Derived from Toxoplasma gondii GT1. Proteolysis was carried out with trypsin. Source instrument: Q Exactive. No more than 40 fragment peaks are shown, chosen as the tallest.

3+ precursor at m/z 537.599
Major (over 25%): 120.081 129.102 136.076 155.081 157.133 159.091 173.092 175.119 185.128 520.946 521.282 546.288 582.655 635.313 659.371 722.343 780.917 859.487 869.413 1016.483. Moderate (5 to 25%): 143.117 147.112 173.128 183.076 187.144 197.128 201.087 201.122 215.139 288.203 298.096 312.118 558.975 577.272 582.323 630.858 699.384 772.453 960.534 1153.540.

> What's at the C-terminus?
R = arginine.

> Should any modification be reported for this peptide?
Yes (carbamidomethylation on C4).

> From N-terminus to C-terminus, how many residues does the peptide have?
13 residues long.

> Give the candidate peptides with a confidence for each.
LAIC(cam)HFFSPTFDR
Reliability: confident, 99%

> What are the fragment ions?
imm. F (120.08), y(1) (175.12), a(2) (157.13), y(7) (869.41), y(8) (1016.48), y(5) (635.31), y(6) (722.34), b(2) (185.13), y(9)++ (577.27), y(9) (1153.54)

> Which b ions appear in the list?
b2.